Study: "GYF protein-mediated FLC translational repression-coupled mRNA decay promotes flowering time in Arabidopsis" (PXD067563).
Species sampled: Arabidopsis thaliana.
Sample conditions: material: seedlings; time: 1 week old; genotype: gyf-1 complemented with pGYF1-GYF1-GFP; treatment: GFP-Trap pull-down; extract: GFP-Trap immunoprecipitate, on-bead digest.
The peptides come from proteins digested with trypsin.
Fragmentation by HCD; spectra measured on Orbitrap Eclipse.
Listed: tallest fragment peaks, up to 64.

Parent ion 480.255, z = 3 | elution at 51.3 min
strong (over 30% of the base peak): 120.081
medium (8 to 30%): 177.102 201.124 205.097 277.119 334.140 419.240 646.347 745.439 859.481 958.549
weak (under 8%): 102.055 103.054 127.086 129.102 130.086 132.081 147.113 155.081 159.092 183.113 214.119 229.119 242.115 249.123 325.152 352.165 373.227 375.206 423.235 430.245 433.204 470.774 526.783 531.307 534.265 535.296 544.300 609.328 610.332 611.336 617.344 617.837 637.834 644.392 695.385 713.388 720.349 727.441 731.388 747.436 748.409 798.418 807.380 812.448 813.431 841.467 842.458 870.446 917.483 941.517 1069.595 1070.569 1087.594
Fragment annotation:
mz,ion
102.06,immonium E
120.08,immonium F
129.10,y1-H2O
130.09,y1-NH3
147.11,y1
177.10,a2
201.12,internal EV-CO
205.10,b2
214.12,internal VN
229.12,internal EV
249.12,internal FE-CO
277.12,internal FE
334.14,internal GFE
352.17,b3
373.23,y6++
375.21,y3
430.25,y7++
470.77,y8-H2O++
531.31,y4
535.30,y9-H2O++
544.30,y9++
617.84,y10++
644.39,y5
646.35,y11++
745.44,y6
841.47,y7-H2O
842.46,y7-NH3
859.48,y7
941.52,y8-NH3
958.55,y8
1070.57,y9-NH3
1087.59,y9
Top hit: FGFEVNTLRPMK, probability 99%
Theoretical neutral mass: 1437.7439 Da; Matched intensity: 82%; Bond coverage: 10 of 11